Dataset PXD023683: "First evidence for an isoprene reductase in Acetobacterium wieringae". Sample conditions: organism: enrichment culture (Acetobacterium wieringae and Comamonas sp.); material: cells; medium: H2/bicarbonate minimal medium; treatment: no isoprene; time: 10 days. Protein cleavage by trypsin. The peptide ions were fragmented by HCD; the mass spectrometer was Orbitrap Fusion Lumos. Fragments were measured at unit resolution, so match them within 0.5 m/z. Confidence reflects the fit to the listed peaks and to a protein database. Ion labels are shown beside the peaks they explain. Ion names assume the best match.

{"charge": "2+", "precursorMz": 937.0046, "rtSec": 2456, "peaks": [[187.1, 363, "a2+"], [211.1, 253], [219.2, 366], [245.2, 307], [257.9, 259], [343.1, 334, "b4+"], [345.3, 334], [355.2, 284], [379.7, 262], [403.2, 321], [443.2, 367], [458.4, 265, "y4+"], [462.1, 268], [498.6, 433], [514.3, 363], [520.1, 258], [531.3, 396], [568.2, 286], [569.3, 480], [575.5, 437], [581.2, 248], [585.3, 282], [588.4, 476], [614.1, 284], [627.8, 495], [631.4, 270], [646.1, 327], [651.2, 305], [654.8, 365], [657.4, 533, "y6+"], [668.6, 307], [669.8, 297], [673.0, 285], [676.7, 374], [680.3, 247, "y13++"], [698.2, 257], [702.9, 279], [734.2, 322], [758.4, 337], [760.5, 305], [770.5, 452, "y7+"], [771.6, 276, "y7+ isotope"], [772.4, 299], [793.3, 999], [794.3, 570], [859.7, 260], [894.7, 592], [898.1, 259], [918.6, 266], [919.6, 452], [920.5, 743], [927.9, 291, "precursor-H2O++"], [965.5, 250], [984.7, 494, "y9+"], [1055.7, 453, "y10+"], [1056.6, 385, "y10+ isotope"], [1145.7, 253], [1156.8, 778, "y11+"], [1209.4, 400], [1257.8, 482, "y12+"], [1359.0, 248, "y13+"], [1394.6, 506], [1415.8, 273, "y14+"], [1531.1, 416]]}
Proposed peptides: {"DVAGDGTTTATLLAQAIVR": 0.98}
Mods: none | Calculated monoisotopic mass: 1871.9953 Da | Precursor mass error: -0.3 ppm | Matched intensity: 25% | Bonds covered: 10 of 18 | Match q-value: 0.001 | Precursor neutral mass: 1871.995 Da | Specificity: one end was not made by the enzyme | Order not shown by the fragments: D1-G4, T11-L12, A14-Q15, A16-R19